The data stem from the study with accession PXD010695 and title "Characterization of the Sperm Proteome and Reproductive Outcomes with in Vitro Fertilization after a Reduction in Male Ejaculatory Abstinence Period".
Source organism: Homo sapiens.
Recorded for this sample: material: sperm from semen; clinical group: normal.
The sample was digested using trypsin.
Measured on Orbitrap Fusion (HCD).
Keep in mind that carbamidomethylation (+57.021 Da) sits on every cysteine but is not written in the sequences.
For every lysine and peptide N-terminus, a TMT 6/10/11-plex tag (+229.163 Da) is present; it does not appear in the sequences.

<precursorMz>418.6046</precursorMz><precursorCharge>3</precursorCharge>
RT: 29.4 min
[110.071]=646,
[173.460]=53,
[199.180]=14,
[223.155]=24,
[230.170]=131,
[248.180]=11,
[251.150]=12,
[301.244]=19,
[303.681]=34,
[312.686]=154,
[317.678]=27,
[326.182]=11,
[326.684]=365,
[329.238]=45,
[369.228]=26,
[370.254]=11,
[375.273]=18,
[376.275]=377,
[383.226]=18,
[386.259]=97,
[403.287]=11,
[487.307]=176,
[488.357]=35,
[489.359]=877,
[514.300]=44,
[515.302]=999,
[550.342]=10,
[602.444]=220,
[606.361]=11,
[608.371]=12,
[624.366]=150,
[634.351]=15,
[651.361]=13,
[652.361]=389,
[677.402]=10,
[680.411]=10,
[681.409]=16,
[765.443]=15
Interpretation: VGEHILK
ID confidence: confident
Alternative assignments: none close
PTMs: only the fixed ones; Calculated monoisotopic mass: 1252.7909 Da
Interpreted peaks: 376.275 (y1+), 489.359 (y2+), 602.444 (y3+), 370.254 (y4++), 329.238 (b1+), 386.259 (b2+), 515.302 (b3+), 652.361 (b4+), 326.684 (b4++), 765.443 (b5+), 383.226 (b5++), 634.351 (b4-H2O+), 317.678 (b4-H2O++), 301.244 (a1+), 487.307 (a3+), 624.366 (a4+), 223.155 (internal-HI-CO), 251.150 (internal-HI), 110.071 (immonium H), 230.170 (whole tag)